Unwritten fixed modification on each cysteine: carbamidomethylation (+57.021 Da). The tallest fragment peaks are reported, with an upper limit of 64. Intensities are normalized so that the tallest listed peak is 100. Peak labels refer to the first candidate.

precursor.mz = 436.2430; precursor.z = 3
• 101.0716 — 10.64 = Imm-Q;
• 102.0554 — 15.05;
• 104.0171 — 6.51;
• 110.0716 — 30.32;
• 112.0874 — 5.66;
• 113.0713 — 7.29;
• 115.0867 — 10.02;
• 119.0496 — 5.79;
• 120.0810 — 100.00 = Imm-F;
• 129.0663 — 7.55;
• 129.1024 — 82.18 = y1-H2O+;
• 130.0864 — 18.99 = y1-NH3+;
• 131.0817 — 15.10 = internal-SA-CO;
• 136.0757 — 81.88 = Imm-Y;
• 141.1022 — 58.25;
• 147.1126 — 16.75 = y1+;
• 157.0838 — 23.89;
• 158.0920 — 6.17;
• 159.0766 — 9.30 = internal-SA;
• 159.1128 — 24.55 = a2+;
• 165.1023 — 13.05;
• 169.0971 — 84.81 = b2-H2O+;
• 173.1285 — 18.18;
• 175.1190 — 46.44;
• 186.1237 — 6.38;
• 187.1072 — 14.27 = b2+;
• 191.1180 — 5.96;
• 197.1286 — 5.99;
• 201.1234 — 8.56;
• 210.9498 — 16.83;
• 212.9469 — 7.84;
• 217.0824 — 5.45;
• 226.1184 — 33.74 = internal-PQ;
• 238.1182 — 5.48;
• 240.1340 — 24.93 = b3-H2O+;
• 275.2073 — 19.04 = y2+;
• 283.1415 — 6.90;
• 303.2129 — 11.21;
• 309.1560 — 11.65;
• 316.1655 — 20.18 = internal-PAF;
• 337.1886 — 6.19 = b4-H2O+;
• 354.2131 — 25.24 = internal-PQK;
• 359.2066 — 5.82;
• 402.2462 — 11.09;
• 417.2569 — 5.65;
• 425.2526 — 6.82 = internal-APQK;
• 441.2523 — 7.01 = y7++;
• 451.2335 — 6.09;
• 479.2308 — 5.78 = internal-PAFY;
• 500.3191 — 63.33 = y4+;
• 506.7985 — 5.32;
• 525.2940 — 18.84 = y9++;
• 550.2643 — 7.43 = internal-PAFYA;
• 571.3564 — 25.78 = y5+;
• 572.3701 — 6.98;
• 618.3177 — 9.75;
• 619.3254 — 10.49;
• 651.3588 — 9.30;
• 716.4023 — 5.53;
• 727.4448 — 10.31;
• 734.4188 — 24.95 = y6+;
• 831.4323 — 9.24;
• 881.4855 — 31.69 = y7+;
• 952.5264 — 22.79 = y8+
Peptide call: VSAPAFYAPQKK, 0.99
Elemental formula: C62H95N15O16
Cleavages seen: 9 of 11
Protein match: Zyxin (ZYX, Q15942)
Protein's organism: Homo sapiens
Precursor neutral mass: 1305.707 Da
Order not fixed by the main ion series: V1-S2, P9-Q10

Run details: The sample was sourced from Homo sapiens. Sample details: material: peripheral blood mononuclear cells; treatment: inflammatory stimulation plus dexamethasone; extract: cytoplasmic proteins. Spectra were acquired by HCD fragmentation.